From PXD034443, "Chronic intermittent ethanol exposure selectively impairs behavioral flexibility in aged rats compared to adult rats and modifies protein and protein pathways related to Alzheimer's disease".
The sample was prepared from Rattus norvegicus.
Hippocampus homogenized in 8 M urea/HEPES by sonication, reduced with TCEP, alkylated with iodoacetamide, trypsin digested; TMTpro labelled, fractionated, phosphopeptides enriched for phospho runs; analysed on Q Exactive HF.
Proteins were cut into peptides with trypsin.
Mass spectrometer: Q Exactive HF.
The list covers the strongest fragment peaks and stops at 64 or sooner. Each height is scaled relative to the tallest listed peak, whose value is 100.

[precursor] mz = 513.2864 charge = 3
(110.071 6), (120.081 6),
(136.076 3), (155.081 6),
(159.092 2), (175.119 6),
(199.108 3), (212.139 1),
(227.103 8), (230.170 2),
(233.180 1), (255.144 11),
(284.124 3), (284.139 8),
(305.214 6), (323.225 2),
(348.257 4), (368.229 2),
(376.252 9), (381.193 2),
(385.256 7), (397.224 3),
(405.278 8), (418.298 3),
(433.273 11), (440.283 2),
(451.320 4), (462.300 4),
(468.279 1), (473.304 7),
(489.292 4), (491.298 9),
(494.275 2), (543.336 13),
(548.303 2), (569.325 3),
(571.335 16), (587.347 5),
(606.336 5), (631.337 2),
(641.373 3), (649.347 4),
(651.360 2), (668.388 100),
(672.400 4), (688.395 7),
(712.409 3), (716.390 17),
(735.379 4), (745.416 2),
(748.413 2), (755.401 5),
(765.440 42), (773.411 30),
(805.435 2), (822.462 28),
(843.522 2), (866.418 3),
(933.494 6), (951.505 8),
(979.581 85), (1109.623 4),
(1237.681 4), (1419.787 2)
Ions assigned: y1 (175.12); y3 (385.26); y4 (571.34); y5 (668.39); y6 (765.44); y7 (822.46); y8 (951.51); b1 (376.25); b2 (433.27); b4 (587.35); b5 (716.39); b6 (773.41); y2-NH3 (255.14); y3-NH3 (368.23); y5-NH3 (651.36); y6-NH3 (748.41); y7-NH3 (805.44); y8-H2O (933.49); b6-H2O (755.40); a1 (348.26); a2 (405.28); a3 (462.30); a5 (688.40); a6 (745.42); internal GP (155.08); internal PE-CO (199.11); internal PE (227.10); internal GPE (284.12); internal PW (284.14); internal PPW (381.19); internal PWL (397.22); internal PPWL (494.28); immonium W (159.09); intact tag (305.21)
Possible peptides:
1. [+304.2071]-AGGPEGPPWLPR | confident, 99%
Calculated mass: 1536.8374 Da
Share of listed intensity explained: 66%
Backbone bonds with an ion: 9 of 11
Protein match: Tubulin tyrosine ligase like 12 (Ttll12, D4A1Q9)
Location: 422-433
Measured neutral mass: 1536.837 Da
Order taken from the database: G3-P4, L10-P11